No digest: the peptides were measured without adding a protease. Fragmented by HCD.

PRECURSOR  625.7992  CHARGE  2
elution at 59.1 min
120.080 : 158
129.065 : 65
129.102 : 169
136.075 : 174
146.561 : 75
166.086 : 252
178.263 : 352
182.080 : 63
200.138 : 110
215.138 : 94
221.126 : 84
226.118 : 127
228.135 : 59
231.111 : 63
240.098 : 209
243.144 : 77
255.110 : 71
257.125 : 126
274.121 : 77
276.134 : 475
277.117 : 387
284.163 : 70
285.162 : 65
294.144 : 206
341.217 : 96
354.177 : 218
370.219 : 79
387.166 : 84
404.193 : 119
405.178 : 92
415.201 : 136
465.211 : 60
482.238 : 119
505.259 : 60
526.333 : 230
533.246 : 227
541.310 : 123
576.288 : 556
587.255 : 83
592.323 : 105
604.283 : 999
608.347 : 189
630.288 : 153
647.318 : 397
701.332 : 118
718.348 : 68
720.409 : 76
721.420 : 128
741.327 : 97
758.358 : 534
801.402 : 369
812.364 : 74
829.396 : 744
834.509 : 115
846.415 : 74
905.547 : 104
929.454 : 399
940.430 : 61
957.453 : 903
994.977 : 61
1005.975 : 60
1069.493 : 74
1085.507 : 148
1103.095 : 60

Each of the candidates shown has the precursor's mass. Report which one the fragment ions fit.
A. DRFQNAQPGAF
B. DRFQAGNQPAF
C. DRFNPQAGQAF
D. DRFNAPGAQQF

D; DRFNAPGAQQF. The counts of b and y ions that match are 4 for A, 3 for B, 8 for C and 12 for D.

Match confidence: 0.99
Peak annotations: F immonium 120.08 | int. GA 129.07 | y1 166.09 | int. APG 226.12 | b2-NH3 255.11 | int. QQ 257.13 | y2-H2O 276.13 | y2-NH3 277.12 | y2 294.14 | int. PGAQ 354.18 | y3-H2O 404.19 | y3-NH3 405.18 | b8++ 415.20 | int. PGAQQ 482.24 | b4 533.25 | a5 576.29 | b5-NH3 587.26 | b5 604.28 | y6-NH3 630.29 | y6 647.32 | b6 701.33 | y7 718.35 | b7-NH3 741.33 | b7 758.36 | a8 801.40 | b8-NH3 812.36 | b8 829.40 | a9 929.45 | b9-NH3 940.43 | b9 957.45 | b10 1085.51